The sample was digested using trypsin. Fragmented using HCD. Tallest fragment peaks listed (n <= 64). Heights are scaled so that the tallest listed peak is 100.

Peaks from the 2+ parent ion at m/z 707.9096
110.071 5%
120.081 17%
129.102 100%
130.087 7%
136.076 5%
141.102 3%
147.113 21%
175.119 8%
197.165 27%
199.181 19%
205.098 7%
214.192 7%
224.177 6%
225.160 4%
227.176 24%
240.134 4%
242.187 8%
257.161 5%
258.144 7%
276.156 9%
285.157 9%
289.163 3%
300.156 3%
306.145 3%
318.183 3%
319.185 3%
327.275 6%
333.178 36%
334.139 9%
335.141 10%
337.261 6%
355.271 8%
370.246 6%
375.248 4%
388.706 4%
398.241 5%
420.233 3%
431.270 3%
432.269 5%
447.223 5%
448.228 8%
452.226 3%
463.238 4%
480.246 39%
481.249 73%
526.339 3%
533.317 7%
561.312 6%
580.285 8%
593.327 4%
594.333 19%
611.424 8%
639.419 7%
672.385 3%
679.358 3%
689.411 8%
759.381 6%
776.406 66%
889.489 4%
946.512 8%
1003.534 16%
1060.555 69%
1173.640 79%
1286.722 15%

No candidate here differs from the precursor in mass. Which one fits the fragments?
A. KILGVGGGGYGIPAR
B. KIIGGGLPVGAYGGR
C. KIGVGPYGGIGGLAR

(B)
The counts of b and y ions that match are 7 for A, 17 for B and 4 for C.

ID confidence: confident, 99%
Marked peaks: immonium Y (136.08); y1 (175.12); a2 (214.19); b2-H2O (224.18); b2-NH3 (225.16); b2 (242.19); internal IGGG (285.16); y3 (289.16); a3 (327.28); b3-H2O (337.26); b3 (355.27); y8²⁺ (388.71); y4 (452.23); b6 (526.34); y6 (580.29); a7 (611.42); b7 (639.42); y7 (679.36); y8-NH3 (759.38); y8 (776.41); y9 (889.49); y10 (946.51); y11 (1003.53); y12 (1060.56); y13 (1173.64); y14 (1286.72)